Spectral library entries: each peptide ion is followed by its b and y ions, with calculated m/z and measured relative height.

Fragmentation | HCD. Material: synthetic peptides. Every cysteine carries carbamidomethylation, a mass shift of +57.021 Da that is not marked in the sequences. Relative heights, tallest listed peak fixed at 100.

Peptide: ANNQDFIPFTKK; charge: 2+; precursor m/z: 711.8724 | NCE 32
620.38 100 y5 | 995.56 22 y8 | 186.09 17 b2 | 880.53 14 y7
376.26 13 y3 | 733.46 12 y6 | 275.21 9 y2 | 300.13 8 b3
147.11 6 y1 | 523.32 5 y4 | 619.33 5 y10^2+ | 1123.61 5 y9
543.22 4 b5 | 1237.66 4 y10 | 428.19 3 b4 | 690.28 3 b6
676.35 2 y11^2+ | 803.37 2 b7 | 562.31 1 y9^2+

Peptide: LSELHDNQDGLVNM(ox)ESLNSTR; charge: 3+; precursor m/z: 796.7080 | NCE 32
677.36 100 y6 | 1109.49 99 b10 | 806.40 86 y7 | 1067.48 78 y9
1222.57 62 b11 | 477.24 51 y4 | 590.33 35 y5 | 1052.46 24 b9
953.44 23 y8 | 363.20 22 y3 | 1321.64 22 b12 | 555.25 19 b10^2+
1166.55 19 y10 | 937.44 18 b8 | 175.12 17 y1 | 695.34 17 b6
809.38 16 b7 | 276.17 12 y2 | 580.31 11 b5 | 201.12 9 b2
534.24 9 y9^2+ | 611.79 7 b11^2+ | 526.74 5 b9^2+ | 661.32 4 b12^2+

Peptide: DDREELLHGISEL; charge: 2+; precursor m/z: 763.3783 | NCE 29
533.25 100 b9^2+ | 589.79 34 b10^2+ | 697.83 32 b12^2+ | 871.42 32 b7
504.74 28 b8^2+ | 633.31 21 b11^2+ | 1008.47 20 b8 | 655.34 17 y6
705.86 13 y12^2+ | 758.33 10 b6 | 348.18 8 y3 | 518.28 7 y5
645.25 6 b5 | 648.35 6 y11^2+ | 768.43 4 y7 | 1065.50 4 b9
261.14 2 y2 | 1178.58 2 b10 | 132.10 1 y1 | 461.26 1 y4
516.20 1 b4 | 881.51 1 y8

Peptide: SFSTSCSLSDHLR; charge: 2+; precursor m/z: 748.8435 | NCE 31
1074.50 100 y9 | 987.47 76 y8 | 1262.58 76 y11 | 827.44 73 y7
627.32 62 y5 | 425.26 61 y3 | 235.11 51 b2 | 1175.55 45 y10
631.79 39 y11^2+ | 740.40 33 y6 | 175.12 21 y1 | 537.75 21 y9^2+
322.14 18 b3 | 588.28 18 y10^2+ | 288.20 15 y2 | 540.29 15 y4
494.24 11 y8^2+ | 705.33 9 y12^2+ | 1209.48 5 b11 | 605.25 3 b11^2+
1322.57 3 b12

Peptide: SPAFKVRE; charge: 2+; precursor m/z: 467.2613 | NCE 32
749.43 100 y6 | 678.39 99 y5 | 423.75 85 y7^2+ | 531.32 46 y4
185.09 42 b2 | 256.13 31 b3 | 403.23 24 y3 | 375.22 18 y6^2+
339.70 9 y5^2+ | 846.48 7 y7 | 304.16 6 y2 | 393.73 6 b7^2+
266.17 4 y4^2+

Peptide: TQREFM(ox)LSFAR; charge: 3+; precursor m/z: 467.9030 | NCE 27
480.26 100 y4 | 593.34 68 y5 | 393.22 44 y3 | 586.80 38 y9^2+
662.33 29 b5 | 809.36 25 b6 | 650.83 24 y10^2+ | 405.18 22 b6^2+
246.16 10 y2 | 331.67 10 b5^2+ | 515.26 9 b4 | 175.12 8 y1
230.11 7 b2 | 740.38 7 y6 | 386.21 4 b3 | 505.24 4 b8^2+
444.23 3 y7^2+ | 461.73 3 b7^2+ | 240.63 2 y4^2+ | 297.17 2 y5^2+
922.45 2 b7

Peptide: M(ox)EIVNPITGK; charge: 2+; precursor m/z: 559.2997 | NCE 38
515.32 100 y5 | 305.18 91 y3 | 390.17 62 b3 | 277.09 49 b2
728.43 47 y7 | 204.13 38 y2 | 629.36 38 y6 | 147.11 22 y1
841.51 19 y8 | 603.28 9 b5 | 418.27 7 y4 | 489.24 5 b4
970.56 5 y9 | 700.33 2 b6

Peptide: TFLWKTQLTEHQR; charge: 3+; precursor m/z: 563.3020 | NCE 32
720.39 100 y11^2+ | 663.85 88 y10^2+ | 1012.52 84 y8 | 570.81 80 y9^2+
249.12 79 b2 | 670.33 55 y5 | 783.41 37 y6 | 440.24 36 y3
911.47 31 y7 | 569.28 24 y4 | 506.76 18 y8^2+ | 1140.61 16 y9
303.18 15 y2 | 175.12 14 y1 | 793.93 12 y12^2+ | 362.21 10 b3
335.67 7 y5^2+ | 220.62 6 y3^2+ | 777.43 6 b6 | 548.29 3 b4
905.49 3 b7

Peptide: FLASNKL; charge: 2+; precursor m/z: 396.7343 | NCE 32
532.31 100 y5 | 260.20 55 y2 | 261.16 38 b2 | 461.27 32 y4
374.24 25 y3 | 645.39 25 y6 | 419.23 14 b4 | 132.10 9 y1
332.20 3 b3